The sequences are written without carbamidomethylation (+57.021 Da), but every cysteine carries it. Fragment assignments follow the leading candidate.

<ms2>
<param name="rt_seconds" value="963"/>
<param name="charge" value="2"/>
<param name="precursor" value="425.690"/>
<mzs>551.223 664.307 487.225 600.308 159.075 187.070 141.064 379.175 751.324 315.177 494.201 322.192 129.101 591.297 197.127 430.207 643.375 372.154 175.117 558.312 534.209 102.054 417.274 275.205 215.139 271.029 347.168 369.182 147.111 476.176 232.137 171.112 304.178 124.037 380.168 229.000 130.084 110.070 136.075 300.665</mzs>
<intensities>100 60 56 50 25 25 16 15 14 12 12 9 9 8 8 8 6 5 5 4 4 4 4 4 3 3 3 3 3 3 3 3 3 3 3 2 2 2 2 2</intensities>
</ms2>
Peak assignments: y5 at 551.223 | y6 at 664.307 | y5-CH4SO at 487.225 | y6-CH4SO at 600.308 | a2 at 159.075 | b2 at 187.070 | y3 at 379.175 | y3-CH4SO at 315.177 | y4 at 494.201 | y4-CH4SO at 430.207 | y1 at 175.117 | immonium E at 102.054 | y2 at 232.137 | internal-LG at 171.112
Interpretation: GELGDM[+15.9949]GR
Conf.: high, 99%
Modifications: oxidation on M6 | Calculated monoisotopic mass: 849.3651 Da | Intensity explained: 74% | Bond coverage: 6 of 7 | Source protein: Viking, isoform A (vkg, Q9VMV5) | Order taken from the database: G1-E2

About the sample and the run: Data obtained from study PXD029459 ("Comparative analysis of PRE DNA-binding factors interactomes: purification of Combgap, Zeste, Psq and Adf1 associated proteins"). Sample: Drosophila melanogaster. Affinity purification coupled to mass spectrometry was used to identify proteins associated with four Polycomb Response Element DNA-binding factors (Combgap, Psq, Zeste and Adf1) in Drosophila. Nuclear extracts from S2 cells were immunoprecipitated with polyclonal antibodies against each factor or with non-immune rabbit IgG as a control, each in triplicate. The protease used was trypsin. Instrument = Orbitrap Fusion Lumos.